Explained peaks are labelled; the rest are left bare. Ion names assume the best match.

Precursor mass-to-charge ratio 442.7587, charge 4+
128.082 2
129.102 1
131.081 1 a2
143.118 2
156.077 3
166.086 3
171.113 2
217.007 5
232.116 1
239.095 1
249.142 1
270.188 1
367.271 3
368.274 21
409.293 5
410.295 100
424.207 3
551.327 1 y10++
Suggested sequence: SAVAPAAVAVEAWKKKAA (prob. 0.60); or something unlisted (prob. 0.40)
Precursor neutral mass: 1767.006 Da

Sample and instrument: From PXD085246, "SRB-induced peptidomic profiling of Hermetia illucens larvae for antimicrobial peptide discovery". The sample comes from Hermetia illucens. The study looks for antimicrobial peptides that black soldier fly larvae make when challenged with the sulfate-reducing bacterium Desulfovibrio vulgaris. Fifth-instar larvae injected with D. vulgaris were compared with untreated control larvae by peptidomics, and upregulated peptides were screened as antimicrobial candidates. Experimental condition: material: whole larvae; time: fifth-instar larvae, 24 h after challenge; treatment: untreated control; extract: 8 M urea lysate, ultrafiltration filtrate (peptides). Digestion enzyme: none used. The measurements used Q Exactive HF-X as the mass spectrometer and HCD for fragmentation.